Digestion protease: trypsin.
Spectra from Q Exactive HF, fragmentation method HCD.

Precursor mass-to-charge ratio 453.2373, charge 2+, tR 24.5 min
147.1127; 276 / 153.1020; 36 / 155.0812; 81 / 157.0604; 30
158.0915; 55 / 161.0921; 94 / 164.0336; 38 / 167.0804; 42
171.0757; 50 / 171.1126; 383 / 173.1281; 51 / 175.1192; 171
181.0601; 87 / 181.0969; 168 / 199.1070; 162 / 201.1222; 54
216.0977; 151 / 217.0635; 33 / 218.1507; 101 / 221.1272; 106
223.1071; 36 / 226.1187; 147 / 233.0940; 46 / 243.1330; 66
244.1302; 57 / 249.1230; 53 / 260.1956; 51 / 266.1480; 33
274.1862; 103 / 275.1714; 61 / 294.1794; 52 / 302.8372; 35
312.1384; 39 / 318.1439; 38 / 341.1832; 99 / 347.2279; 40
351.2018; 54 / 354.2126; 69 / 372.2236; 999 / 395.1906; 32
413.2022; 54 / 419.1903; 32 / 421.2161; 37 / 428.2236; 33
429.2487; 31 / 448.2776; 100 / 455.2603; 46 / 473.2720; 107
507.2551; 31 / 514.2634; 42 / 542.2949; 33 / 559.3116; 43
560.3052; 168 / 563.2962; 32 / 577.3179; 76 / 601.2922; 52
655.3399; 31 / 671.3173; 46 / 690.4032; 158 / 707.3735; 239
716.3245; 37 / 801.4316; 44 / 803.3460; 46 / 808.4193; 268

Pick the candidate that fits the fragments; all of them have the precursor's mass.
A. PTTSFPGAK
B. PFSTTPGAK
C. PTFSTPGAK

Answer: C

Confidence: probable
Ions assigned:
mz,ion
147.11,y(1)
155.08,internal PG
171.11,a(2)
181.10,b(2)-H2O
199.11,b(2)
201.12,y(2)-NH3
218.15,y(2)
221.13,internal TF-CO
226.12,internal PGA
249.12,internal TF
275.17,y(3)
354.21,y(4)-H2O
372.22,y(4)
455.26,y(5)-H2O
473.27,y(5)
542.29,y(6)-H2O
560.31,y(6)
707.37,y(7)
808.42,y(8)